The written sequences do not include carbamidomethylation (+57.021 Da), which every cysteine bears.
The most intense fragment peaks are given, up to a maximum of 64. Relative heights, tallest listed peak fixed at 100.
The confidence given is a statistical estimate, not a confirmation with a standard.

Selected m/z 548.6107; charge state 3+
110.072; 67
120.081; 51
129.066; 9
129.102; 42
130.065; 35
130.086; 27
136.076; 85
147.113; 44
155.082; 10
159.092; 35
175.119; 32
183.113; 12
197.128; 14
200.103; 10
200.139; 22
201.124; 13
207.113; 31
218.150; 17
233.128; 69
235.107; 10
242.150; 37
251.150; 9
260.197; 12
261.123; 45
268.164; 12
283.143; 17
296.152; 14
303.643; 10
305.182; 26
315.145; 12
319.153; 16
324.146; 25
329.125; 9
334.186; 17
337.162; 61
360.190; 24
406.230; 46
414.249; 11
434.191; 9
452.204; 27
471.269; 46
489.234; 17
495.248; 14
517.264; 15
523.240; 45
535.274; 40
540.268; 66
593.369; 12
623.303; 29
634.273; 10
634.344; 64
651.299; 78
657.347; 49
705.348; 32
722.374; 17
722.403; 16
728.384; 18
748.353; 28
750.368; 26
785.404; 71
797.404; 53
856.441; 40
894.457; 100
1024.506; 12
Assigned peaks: 147.113 -> y1 +K, 218.150 -> y2 +A, 305.182 -> y3 +S, 406.230 -> y4 +T, 535.274 -> y5 +E, 634.344 -> y6 +V, 797.404 -> y7 +Y, 894.457 -> y8 +P, 200.103 -> b2 +AQ, 337.162 -> b3 +H, 523.240 -> b4 +W, 651.299 -> b5 +Q, 750.368 -> b6 +V, 129.102 -> y1-H2O, 130.086 -> y1-NH3, 200.139 -> y2-H2O, 201.124 -> y2-NH3, 517.264 -> y5-H2O, 319.153 -> b3-H2O, 634.273 -> b5-NH3, 495.248 -> a4, 623.303 -> a5, 722.374 -> a6, 197.128 -> int(VP), 233.128 -> int(PY-CO), 261.123 -> int(PY), 296.152 -> int(HW-CO), 315.145 -> int(WQ), 324.146 -> int(HW), 360.190 -> int(VPY), 452.204 -> int(QHW), 489.234 -> int(PYVE), 110.072 -> imm H, 136.076 -> imm Y, 159.092 -> imm W
Peptide: AQHWQVPYVETSAK [99%]
Mods: none; Molecular formula: C75H110N20O22; Calculated monoisotopic mass: 1642.8104 Da

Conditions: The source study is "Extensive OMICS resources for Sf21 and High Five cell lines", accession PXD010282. Species in the dataset: Spodoptera frugiperda and Trichoplusia ni. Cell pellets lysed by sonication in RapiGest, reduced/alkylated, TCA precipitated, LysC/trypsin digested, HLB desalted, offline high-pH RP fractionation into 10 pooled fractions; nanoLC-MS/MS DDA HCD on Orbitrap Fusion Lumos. Recorded for this sample: strain: Sf21; material: cells; extract: tryptic peptides, high pH reversed-phase prefractionated; method: MaxQuant Andromeda peak list, HCD FTMS. The proteins had been digested by trypsin. Processing: isotope clusters collapsed and converted to charge 1; other peaks left as measured.